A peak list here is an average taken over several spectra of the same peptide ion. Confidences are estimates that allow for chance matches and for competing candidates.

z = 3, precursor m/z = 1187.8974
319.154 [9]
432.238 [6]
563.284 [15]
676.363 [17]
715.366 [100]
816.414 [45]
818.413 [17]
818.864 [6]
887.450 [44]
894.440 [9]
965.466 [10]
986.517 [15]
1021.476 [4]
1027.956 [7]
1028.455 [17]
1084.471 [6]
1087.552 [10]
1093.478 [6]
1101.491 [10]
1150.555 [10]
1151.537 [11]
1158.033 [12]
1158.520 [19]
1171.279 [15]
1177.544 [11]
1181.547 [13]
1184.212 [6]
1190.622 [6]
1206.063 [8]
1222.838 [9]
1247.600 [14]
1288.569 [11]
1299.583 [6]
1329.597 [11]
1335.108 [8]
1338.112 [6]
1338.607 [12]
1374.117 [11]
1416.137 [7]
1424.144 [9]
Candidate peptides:
  HTAPGVLSMAN(+0.98)AGPNTN(+0.98)GSQFFIC(+57.02)TVATPWLDGK 60%
  HTAPGVLSMANAGPN(+0.98)TN(+0.98)GSQFFIC(+57.02)TVATPWLDGK 15%
  HTAPGVLSMAN(+0.98)AGPN(+0.98)TNGSQFFIC(+57.02)TVATPWLDGK 10%
  HTAPGVLSMAN(+0.98)AGPNTNGSQ(+0.98)FFIC(+57.02)TVATPWLDGK 5%
The site of the modification is ambiguous.
Peaks accounted for (first sequence): y3 (319.154) | y4 (432.238) | b6 (563.284) | b7 (676.363) | y6 (715.366) | y7 (816.414) | y8 (887.450) | b9 (894.440) | b10 (965.466) | y9 (986.517) | y18^2 (1021.476) | b21^2 (1027.956) | y10 (1087.552) | b22^2 (1101.491) | b12 (1151.537) | b23^2 (1158.033) | b23^2 13C (1158.520) | y21^2 (1177.544) | y22^2 (1206.063) | y11 (1247.600) | b25^2 (1288.569) | b26-NH3^2 (1329.597) | b26^2 (1338.112) | b26^2 13C (1338.607) | b28^2 (1424.144)

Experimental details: Source organism: Zea mays. Spectra were acquired by CID fragmentation.